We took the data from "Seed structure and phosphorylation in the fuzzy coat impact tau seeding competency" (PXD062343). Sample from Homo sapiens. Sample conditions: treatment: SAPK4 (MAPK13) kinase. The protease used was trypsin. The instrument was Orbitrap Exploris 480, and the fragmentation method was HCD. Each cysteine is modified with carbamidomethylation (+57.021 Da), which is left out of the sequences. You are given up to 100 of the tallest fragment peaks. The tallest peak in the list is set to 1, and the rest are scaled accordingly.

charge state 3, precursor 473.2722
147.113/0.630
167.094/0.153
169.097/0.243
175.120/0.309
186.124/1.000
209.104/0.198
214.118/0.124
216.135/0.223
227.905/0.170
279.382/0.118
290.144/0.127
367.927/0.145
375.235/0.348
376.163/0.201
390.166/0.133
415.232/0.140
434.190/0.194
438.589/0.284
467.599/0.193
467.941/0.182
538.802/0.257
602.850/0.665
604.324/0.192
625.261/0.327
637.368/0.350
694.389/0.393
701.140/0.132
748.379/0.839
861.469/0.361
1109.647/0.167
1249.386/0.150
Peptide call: NVKSKIGSTENLK
Probability correct: 0.99
PTMs: none
Monoisotopic mass: 1416.7936 Da
Mass error: +0.8 ppm
Share of listed intensity explained: 50%
Cleavages seen: 6 of 12
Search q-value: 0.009
Source protein: Microtubule-associated protein tau (MAPT, P10636)
Protein's organism: Homo sapiens
Order not shown by the fragments: N1-V2, S4-K5, G7-S8, T9-L12
Peak labels:
| m/z | ion |
|---|---|
| 147.11 | y1+ +K |
| 604.32 | y5+ |
| 748.38 | y7+ +GS |
| 861.47 | y8+ +I |
| 538.80 | y10++ +SK |
| 602.85 | y11++ +K |
| 214.12 | b2+ +NV |
| 186.12 | a2+ |
| 467.60 | prec-NH3+++ |
| 216.14 | internal-KS |